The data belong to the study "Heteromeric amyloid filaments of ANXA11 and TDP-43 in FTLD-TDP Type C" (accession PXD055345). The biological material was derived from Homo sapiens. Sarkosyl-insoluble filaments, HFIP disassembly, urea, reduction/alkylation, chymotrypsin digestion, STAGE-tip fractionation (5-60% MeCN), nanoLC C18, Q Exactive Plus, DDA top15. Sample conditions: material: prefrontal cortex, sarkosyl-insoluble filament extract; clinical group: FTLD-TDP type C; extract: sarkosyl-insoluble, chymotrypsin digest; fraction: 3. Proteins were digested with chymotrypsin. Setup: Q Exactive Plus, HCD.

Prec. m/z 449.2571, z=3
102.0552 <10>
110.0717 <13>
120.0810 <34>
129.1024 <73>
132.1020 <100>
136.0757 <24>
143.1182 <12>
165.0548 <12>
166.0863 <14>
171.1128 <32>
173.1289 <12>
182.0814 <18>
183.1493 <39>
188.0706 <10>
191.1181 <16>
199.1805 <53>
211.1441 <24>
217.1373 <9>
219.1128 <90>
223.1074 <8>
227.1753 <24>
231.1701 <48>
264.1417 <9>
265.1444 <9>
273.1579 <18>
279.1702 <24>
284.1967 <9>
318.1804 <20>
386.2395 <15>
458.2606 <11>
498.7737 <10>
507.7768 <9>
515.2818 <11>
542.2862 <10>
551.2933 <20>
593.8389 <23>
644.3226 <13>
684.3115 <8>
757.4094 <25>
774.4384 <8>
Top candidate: SGKLEELKESIL (confident)
Mods: none
Molecular formula: C59H104N14O21
Theoretical neutral mass: 1344.7500 Da
Precursor mass error: -0.4 ppm
Source protein: 26S proteasome non-ATPase regulatory subunit 10 (PSMD10, O75832)
Precursor neutral mass: 1344.749 Da
Residues whose order the peaks leave open: S1-K3, K8-E9
Fragment annotation:
102.0552,imm(E)
132.1020,y1
227.1753,y2-H2O
273.1579,b3
386.2395,b4
458.2606,int LKES
498.7737,b9-H2O++
507.7768,b9++
515.2818,b5
542.2862,b10-H2O++
551.2933,b10++
644.3226,b6
757.4094,b7